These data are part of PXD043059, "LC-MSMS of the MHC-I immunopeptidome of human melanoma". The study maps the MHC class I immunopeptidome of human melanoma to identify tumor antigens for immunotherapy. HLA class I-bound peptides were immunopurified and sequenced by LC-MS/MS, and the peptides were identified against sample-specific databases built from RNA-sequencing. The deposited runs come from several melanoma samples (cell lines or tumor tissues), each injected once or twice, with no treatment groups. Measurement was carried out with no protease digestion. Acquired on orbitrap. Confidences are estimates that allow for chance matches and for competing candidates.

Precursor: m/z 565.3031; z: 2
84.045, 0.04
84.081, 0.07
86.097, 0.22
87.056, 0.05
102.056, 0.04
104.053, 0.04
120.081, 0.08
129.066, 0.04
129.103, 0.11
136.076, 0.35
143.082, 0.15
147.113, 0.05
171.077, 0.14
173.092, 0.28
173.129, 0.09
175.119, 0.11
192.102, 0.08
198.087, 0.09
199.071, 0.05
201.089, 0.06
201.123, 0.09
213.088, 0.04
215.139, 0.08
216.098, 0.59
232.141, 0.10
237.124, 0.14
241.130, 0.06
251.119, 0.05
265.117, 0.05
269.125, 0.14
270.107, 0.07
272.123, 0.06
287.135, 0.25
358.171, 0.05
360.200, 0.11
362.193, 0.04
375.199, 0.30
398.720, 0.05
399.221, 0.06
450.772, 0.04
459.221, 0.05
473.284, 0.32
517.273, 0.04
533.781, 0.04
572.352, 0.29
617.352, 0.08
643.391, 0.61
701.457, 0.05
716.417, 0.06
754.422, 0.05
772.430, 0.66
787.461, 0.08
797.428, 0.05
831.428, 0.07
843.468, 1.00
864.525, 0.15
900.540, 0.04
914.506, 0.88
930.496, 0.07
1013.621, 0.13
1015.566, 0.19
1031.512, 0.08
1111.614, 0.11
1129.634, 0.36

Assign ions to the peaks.
175.119	y1 +R
232.141	y2 +G
360.200	y3 +Q
473.284	y4 +L
572.352	y5 +V
643.391	y6 +A
772.430	y7 +E
843.468	y8 +A
914.506	y9 +A
216.098	b2 +NT
287.135	b3 +A
358.171	b4 +A
754.422	y7-H2O
198.087	b2-H2O
199.071	b2-NH3
269.125	b3-H2O
270.107	b3-NH3
87.056	a1
143.082	int. AA
173.092	int. TA
201.089	int. AE
272.123	int. AAE
84.045	imm. E-H2O
86.097	imm. L/I
102.056	imm. E

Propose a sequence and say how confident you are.
NTAAEAVLQGR
Estimated confidence: near certain, 99%

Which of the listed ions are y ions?
y1, y2, y3, y4, y5, y6, y7, y8 and y9.

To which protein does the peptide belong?
B-cell CLL/lymphoma 9-like protein (BCL9L, Q86UU0), residues 249 to 259.

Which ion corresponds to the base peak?
m/z 843.468 is due to y8, that is, the last 8 residues (AEAVLQGR), charge 1+.